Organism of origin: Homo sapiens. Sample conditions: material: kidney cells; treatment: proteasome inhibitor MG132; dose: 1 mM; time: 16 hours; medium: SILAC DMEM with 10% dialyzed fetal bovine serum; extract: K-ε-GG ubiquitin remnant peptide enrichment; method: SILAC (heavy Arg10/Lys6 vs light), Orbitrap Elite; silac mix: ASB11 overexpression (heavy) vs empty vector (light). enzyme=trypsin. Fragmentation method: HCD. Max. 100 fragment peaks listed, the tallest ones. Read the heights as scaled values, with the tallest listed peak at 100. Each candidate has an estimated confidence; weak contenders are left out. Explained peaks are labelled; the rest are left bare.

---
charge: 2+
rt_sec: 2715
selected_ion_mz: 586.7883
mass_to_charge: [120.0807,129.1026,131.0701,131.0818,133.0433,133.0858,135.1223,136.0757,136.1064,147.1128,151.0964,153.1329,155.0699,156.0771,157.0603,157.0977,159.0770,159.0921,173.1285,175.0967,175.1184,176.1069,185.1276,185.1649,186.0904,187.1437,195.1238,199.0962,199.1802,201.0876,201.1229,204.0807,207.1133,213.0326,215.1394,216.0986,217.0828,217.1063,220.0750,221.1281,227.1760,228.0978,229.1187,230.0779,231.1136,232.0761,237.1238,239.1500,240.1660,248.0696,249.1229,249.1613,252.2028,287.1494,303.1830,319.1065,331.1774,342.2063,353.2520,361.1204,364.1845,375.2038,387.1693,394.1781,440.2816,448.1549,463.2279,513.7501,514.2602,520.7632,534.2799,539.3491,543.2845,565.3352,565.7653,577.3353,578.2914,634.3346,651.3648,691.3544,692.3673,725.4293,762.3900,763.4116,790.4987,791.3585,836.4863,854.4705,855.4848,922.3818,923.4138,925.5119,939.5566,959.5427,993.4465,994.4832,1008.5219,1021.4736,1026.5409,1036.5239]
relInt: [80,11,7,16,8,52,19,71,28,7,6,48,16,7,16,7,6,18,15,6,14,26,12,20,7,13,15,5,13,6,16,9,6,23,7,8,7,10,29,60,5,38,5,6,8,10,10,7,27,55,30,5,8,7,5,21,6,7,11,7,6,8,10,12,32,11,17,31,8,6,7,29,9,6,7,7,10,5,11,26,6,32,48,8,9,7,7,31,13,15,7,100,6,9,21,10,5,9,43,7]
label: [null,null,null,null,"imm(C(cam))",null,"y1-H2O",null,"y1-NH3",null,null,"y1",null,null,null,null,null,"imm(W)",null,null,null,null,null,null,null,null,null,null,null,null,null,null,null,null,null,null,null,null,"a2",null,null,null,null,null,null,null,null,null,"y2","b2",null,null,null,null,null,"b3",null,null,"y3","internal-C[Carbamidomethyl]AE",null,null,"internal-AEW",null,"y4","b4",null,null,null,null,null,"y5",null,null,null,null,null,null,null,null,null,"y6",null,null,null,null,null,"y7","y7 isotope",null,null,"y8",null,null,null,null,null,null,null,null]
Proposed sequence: SC[Carbamidomethyl]AEWVSLSK[Label:13C(6)]
Estimated confidence: confident
PTMs: carbamidomethylation on C2 and a heavy SILAC label on K10
Calculated monoisotopic mass: 1171.5639 Da
Explained intensity: 32%
Protein: ATP synthase peripheral stalk subunit d, mitochondrial (ATP5PD, O75947)
Protein's organism: Homo sapiens
Observed mass: 1171.562 Da